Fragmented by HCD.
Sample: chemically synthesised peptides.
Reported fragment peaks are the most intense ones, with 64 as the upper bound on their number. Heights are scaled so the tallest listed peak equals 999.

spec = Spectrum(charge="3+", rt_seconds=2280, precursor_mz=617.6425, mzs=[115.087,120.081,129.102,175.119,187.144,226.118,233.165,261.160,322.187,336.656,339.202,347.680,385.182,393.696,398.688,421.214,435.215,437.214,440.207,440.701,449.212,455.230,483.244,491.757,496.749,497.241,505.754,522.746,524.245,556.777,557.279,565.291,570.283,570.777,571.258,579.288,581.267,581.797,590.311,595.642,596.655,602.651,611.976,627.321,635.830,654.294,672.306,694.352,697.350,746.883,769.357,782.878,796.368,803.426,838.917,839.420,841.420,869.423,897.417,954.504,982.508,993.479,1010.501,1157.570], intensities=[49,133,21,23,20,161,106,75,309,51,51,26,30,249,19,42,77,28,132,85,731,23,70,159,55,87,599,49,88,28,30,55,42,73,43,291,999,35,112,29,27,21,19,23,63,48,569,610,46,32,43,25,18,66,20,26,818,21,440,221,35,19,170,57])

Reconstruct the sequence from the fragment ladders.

The precursor, m/z 617.6425 with charge state 3+, has neutral mass 1849.906 Da.

The y ladder begins at 19.018 (water plus a proton) and is read from the C-terminus:
y1 175.119: +156.101 = R
y2 322.187: +147.068 = F
y3 437.214: +115.027 = D
y4 524.245: +87.031 = S
y5 581.267: +57.022 = G
y6 694.352: +113.085 = L/I
y7 841.420: +147.068 = F
y8 954.504: +113.084 = L/I
Delta (MH+ - last y): 896.41 = a gap of unknown composition

b ladder from the N-terminus, baseline proton = 1.007:
b? 557.279: +556.272 = a gap of unknown composition
b? 672.306: +115.027 = D
b? 769.357: +97.051 = P
b? 897.417: +128.060 = Q
b? 1010.501: +113.084 = L/I
b? 1157.570: +147.069 = F

The steps fix [gap 556.272]DPQLFLGSDFR, where a mass stands for residues that they leave open. Mass does not tell L from I, so L stands for either.

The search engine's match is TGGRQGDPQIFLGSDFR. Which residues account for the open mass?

556.272 = TGGRQG (calculated 556.272)
Total: 1849.907 Da calculated, 1849.906 Da from the precursor.

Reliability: very strong
Peak annotations: 175.119 y1+, 322.187 y2+, 437.214 y3+, 524.245 y4+, 581.267 y5+, 694.352 y6+, 347.680 y6++, 841.420 y7+, 421.214 y7++, 954.504 y8+, 590.311 y10++, 557.279 b6+, 672.306 b7+, 336.656 b7++, 769.357 b8+, 385.182 b8++, 897.417 b9+, 449.212 b9++, 1010.501 b10+, 505.754 b10++, 1157.570 b11+, 579.288 b11++, 635.830 b12++, 581.797 y10-NH3++, 654.294 b7-H2O+, 440.207 b9-H2O++, 440.701 b9-NH3++, 993.479 b10-NH3+, 496.749 b10-H2O++, 497.241 b10-NH3++, 570.283 b11-H2O++, 570.777 b11-NH3++, 627.321 b12-NH3++, 869.423 a9+, 982.508 a10+, 226.118 int. PQ, 233.165 int. IF-CO, 261.160 int. IF, 339.202 int. PQI, 120.081 immonium F